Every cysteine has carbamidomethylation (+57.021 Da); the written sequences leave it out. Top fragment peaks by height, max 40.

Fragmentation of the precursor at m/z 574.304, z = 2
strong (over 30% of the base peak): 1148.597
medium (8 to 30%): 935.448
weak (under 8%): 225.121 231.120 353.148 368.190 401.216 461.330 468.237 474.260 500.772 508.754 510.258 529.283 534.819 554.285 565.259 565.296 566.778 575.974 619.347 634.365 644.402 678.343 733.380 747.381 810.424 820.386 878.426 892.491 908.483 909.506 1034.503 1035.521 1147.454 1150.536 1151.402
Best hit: LVGMEK[hydroxyisobutyryl]EQK (50%); else LVGMEKEQK[hydroxyisobutyryl] (40%)
From protein: Liprin-beta-2 (Ppfibp2, O35711)
Measured neutral mass: 1146.593 Da
Peaks accounted for (first sequence):
mz,ion
401.22,b4
468.24,y7(2+)
508.75,y8-H2O(2+)
565.30,p-H2O(2+)
747.38,y5
878.43,y6
935.45,y7
1034.50,y8

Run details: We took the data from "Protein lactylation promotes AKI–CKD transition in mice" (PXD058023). The sample under study is from Mus musculus. Recorded for this sample: material: kidney. Protease used: trypsin. Run on timsTOF Pro. Note that fragments of known charge are reported as if singly charged.